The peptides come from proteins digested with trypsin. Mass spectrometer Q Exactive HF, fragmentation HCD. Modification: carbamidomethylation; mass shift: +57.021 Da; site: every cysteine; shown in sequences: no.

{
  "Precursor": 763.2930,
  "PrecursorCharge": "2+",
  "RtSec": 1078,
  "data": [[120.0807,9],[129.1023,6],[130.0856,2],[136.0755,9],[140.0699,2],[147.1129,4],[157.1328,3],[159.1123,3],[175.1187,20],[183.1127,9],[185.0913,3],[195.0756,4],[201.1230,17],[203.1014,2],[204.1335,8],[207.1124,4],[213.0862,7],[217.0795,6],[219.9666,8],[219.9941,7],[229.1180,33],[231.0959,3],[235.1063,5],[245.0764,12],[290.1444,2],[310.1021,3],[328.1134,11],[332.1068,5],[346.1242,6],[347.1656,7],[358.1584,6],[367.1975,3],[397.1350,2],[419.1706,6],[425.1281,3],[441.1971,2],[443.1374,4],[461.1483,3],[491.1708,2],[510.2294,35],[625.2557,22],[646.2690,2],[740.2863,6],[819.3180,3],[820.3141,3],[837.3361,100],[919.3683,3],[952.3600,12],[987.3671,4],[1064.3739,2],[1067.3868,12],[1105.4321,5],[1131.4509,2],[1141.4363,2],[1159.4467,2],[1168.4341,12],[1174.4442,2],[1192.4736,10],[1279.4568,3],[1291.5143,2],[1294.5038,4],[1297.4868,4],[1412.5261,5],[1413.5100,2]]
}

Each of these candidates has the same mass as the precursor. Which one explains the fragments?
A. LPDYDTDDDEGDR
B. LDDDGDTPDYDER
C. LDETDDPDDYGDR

The answer is C. A count of matched b and y ions gives 4 for A, 4 for B and 14 for C.

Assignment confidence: 0.90
Fragment ions: 136.0755: imm. Y, 175.1187: y1, 185.0913: internal DP-CO, 201.1230: a2, 203.1014: internal ET-CO, 213.0862: internal DP, 217.0795: internal TD, 229.1180: b2, 231.0959: internal ET, 245.0764: internal DE, 290.1444: y2, 328.1134: internal DDP, 332.1068: internal TDD, 346.1242: internal DET, 347.1656: y3, 358.1584: b3, 419.1706: y7++, 441.1971: b4-H2O, 443.1374: internal DDPD, 461.1483: internal DETD, 510.2294: y4, 625.2557: y5, 740.2863: y6, 819.3180: y7-H2O, 820.3141: y7-NH3, 837.3361: y7, 952.3600: y8, 1067.3868: y9, 1168.4341: y10, 1279.4568: y11-H2O, 1297.4868: y11